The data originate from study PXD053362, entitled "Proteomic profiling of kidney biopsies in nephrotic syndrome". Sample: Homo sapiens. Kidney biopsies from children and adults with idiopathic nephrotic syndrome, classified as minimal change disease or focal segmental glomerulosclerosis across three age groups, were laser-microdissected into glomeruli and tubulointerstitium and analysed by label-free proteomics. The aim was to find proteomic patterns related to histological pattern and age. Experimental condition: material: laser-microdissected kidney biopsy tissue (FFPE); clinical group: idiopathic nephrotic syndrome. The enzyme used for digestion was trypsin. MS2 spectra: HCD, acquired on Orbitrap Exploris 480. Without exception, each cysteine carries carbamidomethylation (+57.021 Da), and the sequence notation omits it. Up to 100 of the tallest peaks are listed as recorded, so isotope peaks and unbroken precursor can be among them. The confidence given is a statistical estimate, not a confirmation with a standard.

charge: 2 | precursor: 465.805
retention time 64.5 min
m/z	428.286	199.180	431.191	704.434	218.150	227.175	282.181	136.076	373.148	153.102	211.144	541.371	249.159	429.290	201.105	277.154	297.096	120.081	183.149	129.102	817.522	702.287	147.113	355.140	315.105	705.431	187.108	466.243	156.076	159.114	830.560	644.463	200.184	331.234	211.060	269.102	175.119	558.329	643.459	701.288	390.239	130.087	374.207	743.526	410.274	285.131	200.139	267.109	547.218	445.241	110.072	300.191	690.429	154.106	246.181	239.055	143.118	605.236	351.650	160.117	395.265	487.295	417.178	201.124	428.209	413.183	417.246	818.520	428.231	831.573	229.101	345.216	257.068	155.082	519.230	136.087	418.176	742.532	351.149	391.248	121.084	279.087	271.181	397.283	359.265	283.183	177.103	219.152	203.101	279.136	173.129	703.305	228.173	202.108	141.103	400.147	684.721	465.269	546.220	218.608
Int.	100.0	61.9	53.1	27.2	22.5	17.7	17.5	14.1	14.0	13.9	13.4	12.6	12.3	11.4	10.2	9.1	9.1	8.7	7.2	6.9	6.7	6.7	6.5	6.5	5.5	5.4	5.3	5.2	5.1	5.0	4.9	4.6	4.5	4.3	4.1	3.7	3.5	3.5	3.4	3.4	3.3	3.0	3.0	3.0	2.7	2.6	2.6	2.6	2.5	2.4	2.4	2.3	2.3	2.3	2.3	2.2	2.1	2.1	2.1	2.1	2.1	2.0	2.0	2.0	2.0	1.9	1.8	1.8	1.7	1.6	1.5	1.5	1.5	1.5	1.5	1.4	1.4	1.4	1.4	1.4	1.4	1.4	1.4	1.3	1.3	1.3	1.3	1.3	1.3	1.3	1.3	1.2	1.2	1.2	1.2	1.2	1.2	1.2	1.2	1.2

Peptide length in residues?
8 residues in total.

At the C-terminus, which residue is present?
Lysine, symbol K.

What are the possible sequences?
LLYIPLAK
Assignment confidence: 99%

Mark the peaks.
ion	m/z
y1-18	129.102
y1-17	130.087
immonium Y	136.076
y1	147.113
IP-28 internal	183.149
a2	199.180
y2-18	200.139
a2 isotope	200.184
y2-17	201.124
IP internal	211.144
y2	218.150
y2 isotope	219.152
b2	227.175
LY-28 internal	249.159
LY internal	277.154
PLA internal	282.181
PLA internal isotope	283.183
y3	331.234
YIP internal	374.207
b3	390.239
IPLA internal	395.265
y4-18	410.274
y4	428.286
y4 isotope	429.290
LYIP internal	487.295
y5	541.371
y6	704.434
y6 isotope	705.431
y7	817.522
y7 isotope	818.520

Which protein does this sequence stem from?
Short-chain dehydrogenase/reductase family 9C member 7 (SDR9C7, Q8NEX9), residues 285 to 292.

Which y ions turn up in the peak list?
y1, y2, y3, y4, y5, y6 and y7.

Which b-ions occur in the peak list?
b2 and b3.

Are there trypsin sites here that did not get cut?
There are none.